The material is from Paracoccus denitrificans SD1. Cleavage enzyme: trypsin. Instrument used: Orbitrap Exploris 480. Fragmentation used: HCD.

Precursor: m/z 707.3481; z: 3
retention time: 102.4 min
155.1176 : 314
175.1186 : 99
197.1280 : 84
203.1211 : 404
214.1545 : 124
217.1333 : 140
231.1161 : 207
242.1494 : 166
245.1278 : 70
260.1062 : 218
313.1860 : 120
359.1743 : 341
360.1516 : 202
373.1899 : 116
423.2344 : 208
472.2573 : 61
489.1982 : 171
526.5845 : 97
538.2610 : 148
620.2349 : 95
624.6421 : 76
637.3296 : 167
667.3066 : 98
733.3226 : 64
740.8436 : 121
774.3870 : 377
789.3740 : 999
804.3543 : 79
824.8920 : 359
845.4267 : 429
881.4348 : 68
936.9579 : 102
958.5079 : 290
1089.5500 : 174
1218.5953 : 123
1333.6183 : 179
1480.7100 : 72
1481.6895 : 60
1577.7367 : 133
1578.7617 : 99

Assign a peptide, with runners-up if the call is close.
VMQLAPFDEMLAHVDFTR
Certainty: almost certain

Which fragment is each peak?
mz,ion
175.12,y1
423.23,y3
538.26,y4
637.33,y5
774.39,y6
845.43,y7
958.51,y8
1089.55,y9
1218.60,y10
1333.62,y11
667.31,y11 2+
740.84,y12 2+
1577.74,y13
789.37,y13 2+
824.89,y14 2+
881.43,y15 2+
231.12,b2
359.17,b3
472.26,b4
936.96,y16-NH3 2+
203.12,a2
214.15,int QL-CO
217.13,int PF-CO
242.15,int QL
245.13,int PF
260.11,int MQ
313.19,int QLA
373.19,int MQL
489.20,int PFDE
620.23,int PFDEM
733.32,int PFDEML